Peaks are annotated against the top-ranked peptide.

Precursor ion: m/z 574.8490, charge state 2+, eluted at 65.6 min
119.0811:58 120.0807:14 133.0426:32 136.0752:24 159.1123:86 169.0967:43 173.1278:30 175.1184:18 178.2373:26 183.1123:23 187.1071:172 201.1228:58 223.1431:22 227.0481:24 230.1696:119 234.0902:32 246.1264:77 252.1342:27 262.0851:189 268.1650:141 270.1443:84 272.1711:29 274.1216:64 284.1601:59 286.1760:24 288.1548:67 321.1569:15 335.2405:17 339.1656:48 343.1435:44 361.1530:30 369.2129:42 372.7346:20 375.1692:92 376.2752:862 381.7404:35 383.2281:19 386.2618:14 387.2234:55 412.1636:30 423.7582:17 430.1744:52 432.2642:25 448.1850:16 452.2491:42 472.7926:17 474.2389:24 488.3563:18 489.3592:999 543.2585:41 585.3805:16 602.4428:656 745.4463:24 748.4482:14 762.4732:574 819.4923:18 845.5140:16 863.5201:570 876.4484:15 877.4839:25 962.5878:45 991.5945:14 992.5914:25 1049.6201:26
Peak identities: C(cam) immonium 133.0426; a(2) 159.1123; b(2)-H2O 169.0967; int(VT-CO) 173.1278; int(VT-H2O) 183.1123; b(2) 187.1071; int(VT) 201.1228; tag ion 230.1696; int(TC(+57.02)-CO) 234.0902; int(C(+57.02)L-CO) 246.1264; int(TC(+57.02)) 262.0851; b(3)-H2O 268.1650; int(SVT-H2O) 270.1443; int(C(+57.02)L) 274.1216; b(3) 286.1760; int(SVT) 288.1548; int(VTC(+57.02)-H2O) 343.1435; int(VTC(+57.02)) 361.1530; b(4)-H2O 369.2129; int(TC(+57.02)L) 375.1692; y(1) 376.2752; y(4)++ 381.7404; b(4) 387.2234; y(5)++ 432.2642; int(SVTC(+57.02)) 448.1850; y(6)-H2O++ 472.7926; int(VTC(+57.02)L) 474.2389; y(2) 489.3592; y(3) 602.4428; y(4)-NH3 745.4463; y(4) 762.4732; y(5)-H2O 845.5140; y(5) 863.5201; y(6) 962.5878; y(7) 1049.6201
Candidates:
- VSVTC(+57.02)LIK(+229.16), probability 0.99
Mods: carbamidomethylation on C5 and a TMT 6/10/11-plex tag on K8 | Formula: C48[13C]4H94N11[15N]O14S | Precursor mass error: -0.3 ppm | Explained intensity: 88% | Cleavages seen: 7 of 7 | Observed mass: 1147.683 Da | Order taken from the database: none

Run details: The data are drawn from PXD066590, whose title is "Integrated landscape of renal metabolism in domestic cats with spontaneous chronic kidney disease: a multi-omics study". Organism: Felis catus. Protease for the digest: trypsin. Instrument | Orbitrap Fusion Lumos.